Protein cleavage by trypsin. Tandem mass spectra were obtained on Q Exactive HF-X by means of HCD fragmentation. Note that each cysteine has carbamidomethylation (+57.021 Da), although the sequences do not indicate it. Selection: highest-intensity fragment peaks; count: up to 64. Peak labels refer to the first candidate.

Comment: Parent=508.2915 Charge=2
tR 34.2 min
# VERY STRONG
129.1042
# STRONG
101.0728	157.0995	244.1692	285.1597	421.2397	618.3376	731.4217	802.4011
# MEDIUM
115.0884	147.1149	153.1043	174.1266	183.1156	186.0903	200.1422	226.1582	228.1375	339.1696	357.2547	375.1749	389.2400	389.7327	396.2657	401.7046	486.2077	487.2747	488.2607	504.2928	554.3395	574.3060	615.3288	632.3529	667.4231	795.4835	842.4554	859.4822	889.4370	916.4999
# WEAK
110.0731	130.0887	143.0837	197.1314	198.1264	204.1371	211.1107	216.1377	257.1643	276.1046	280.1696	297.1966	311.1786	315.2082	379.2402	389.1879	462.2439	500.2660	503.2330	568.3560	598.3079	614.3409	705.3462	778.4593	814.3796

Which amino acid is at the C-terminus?
Lysine, written K.

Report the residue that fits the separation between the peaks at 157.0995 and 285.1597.
The residue mass of glutamine (Q) is 128.0586, which matches the gap of 128.0602.

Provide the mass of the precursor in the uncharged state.
Mass (neutral) 1014.568 Da, computed as (m/z − 1.00728) × 2.

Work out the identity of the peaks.
147.1149 y1
244.1692 y2
357.2547 y3
504.2928 y4
632.3529 y5
731.4217 y6
859.4822 y7
157.0995 b2
285.1597 b3
130.0887 y1-17
226.1582 y2-18
568.3560 y5-64
615.3288 y5-17
667.4231 y6-64
795.4835 y7-64
842.4554 y7-17
129.1042 a2
257.1643 a3
200.1422 VQ-28 internal
228.1375 VQ internal
276.1046 QM[+15.9949] internal
375.1749 VQM[+15.9949] internal
389.1879 QM[+15.9949]I internal
488.2607 VQM[+15.9949]I internal
503.2330 QVQM[+15.9949] internal
101.0728 Imm-Q

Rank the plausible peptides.
GVQVQM[+15.9949]IPK
Estimated confidence: 0.90

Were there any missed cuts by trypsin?
No missed sites.

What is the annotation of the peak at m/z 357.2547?
You are looking at y3 at m/z 357.2547, which corresponds to the last 3 residues (IPK), charge 1+.

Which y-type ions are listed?
y1, y2, y3, y4, y5, y6 and y7.

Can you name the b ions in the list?
b2 and b3.